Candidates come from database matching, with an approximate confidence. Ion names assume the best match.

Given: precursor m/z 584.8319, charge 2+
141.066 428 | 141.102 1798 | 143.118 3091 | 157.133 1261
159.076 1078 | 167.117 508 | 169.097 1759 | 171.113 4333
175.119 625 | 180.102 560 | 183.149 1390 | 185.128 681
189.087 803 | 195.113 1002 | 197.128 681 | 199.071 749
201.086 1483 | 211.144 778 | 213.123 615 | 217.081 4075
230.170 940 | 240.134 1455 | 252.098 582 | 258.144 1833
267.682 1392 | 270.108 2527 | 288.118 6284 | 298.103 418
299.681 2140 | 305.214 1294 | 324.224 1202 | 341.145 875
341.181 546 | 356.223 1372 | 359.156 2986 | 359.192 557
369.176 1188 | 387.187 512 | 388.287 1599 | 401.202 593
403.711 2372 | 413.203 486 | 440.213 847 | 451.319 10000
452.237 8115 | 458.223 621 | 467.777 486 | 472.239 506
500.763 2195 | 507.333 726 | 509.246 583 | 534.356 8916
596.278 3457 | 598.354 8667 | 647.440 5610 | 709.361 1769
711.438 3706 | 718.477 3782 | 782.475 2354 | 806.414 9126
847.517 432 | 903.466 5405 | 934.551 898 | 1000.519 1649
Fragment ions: {"y1 +K(+304.21)": 451.32, "y2 +M(+15.99)": 598.35, "y3 +L": 711.44, "y4 +A": 782.48, "b2 +VA": 171.11, "b3 +S": 258.14, "b4 +E": 387.19, "b5 +A": 458.22, "y2-CH4SO": 534.36, "y3-CH4SO": 647.44, "y4-CH4SO": 718.48, "y5-CH4SO": 847.52, "y6-CH4SO": 934.55, "b3-H2O": 240.13, "b4-H2O": 369.18, "b5-H2O": 440.21, "a2": 143.12, "a4": 359.19, "int(ASE-H2O)": 270.11, "int(ASE)": 288.12, "int(ASEA)": 359.16, "int(SEAL)": 401.20, "tag ion": 305.21}
Best match: VASEALM(+15.99)K(+304.21), probability 99%
Elemental formula: C44[13C]7H90N10[15N]2O16S | Precursor error: -0.1 ppm | Explained intensity: 52% | Bond coverage: 6 of 7 | Protein match: Periostin (POSTN, Q15063) | Protein positions: 295-302 | Protein's organism: Homo sapiens | Neutral mass: 1167.649 Da | Residues whose order the peaks leave open: V1-A2

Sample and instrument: The sample was taken from Homo sapiens. Protease for the digest: trypsin. Setup: Orbitrap Exploris 480, HCD.